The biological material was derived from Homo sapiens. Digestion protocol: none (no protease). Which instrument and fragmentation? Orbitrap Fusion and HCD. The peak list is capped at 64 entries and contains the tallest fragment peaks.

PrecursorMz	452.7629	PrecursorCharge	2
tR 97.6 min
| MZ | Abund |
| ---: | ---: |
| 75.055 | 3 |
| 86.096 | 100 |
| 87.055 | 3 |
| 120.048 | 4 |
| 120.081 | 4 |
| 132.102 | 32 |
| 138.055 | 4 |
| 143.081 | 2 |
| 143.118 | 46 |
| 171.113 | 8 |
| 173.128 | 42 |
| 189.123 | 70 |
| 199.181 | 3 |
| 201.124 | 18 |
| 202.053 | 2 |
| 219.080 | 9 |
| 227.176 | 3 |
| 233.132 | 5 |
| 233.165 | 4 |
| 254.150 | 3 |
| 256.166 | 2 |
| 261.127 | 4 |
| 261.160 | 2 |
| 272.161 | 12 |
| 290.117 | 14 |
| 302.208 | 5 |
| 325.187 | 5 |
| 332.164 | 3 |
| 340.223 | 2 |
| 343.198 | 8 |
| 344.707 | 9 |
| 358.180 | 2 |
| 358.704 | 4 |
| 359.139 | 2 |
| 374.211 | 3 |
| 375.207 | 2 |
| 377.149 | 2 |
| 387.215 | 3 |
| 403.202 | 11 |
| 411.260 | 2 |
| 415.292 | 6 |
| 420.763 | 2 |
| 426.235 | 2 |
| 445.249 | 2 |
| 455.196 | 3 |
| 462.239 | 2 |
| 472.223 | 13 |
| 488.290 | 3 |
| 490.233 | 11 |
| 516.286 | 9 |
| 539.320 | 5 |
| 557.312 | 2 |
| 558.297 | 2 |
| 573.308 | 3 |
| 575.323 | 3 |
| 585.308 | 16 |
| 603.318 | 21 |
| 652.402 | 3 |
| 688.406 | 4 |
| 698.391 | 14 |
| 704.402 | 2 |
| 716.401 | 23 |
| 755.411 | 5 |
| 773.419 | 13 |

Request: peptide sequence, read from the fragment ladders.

Precursor record: m/z 452.7629 | charge 2+ | neutral mass 903.511 Da.

The y series goes from the C-terminus, and its starting value is water plus a proton (19.018):
y1 132.102: +113.084 = L/I
y2 189.123: +57.021 = G
y3 302.208: +113.085 = L/I
y4 415.292: +113.084 = L/I
y(n) 704.402: +289.110 = an open gap
Whole peptide (MH+) minus the last y ion: 200.12 = maybe L/I + S, or T + V; order not shown

b series, read from the N-terminus, starting from a proton (1.007):
b2 201.124: +200.117 = maybe L/I + S, or T + V; order not shown
b3 272.161: +71.037 = A
b4 343.198: +71.037 = A
b5 490.233: +147.035 = M(+15.99)
b6 603.318: +113.085 = L/I
b7 716.401: +113.083 = L/I
b8 773.419: +57.018 = G
Step from the final b ion to the whole peptide (MH+ - H2O): 113.09 = L/I

These singly charged ions give only part of the sequence: [gap 200.117]AAM(+15.99)LLGL. Any L could be I.

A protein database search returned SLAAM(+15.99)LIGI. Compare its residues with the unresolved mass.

The gap of 200.117 is SL, calculated 200.116.
Its calculated mass is 903.510 Da, and the precursor gives 903.511.

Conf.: 99%
Identified fragments:
imm L/I	86.096
y(1)	132.102
int AA	143.081
y(2)-H2O	171.113
a(2)	173.128
y(2)	189.123
int LI-CO	199.181
b(2)	201.124
int AM(+15.99)	219.080
int LI	227.176
int M(+15.99)L-CO	233.132
b(3)-H2O	254.150
int LAA	256.166
int M(+15.99)L	261.127
b(3)	272.161
int AAM(+15.99)	290.117
y(3)	302.208
b(4)-H2O	325.187
int AM(+15.99)L	332.164
b(4)	343.198
int M(+15.99)LI	374.211
int LAAM(+15.99)	403.202
y(4)	415.292
precursor-CH4SO 2+	420.763
b(5)-CH4SO	426.235
int AM(+15.99)LI	445.249
a(5)	462.239
b(5)-H2O	472.223
b(5)	490.233
b(6)-CH4SO	539.320
a(6)	575.323
b(6)-H2O	585.308
b(6)	603.318
b(7)-CH4SO	652.402
a(7)	688.406
b(7)-H2O	698.391
y(7)	704.402
b(7)	716.401
b(8)-H2O	755.411
b(8)	773.419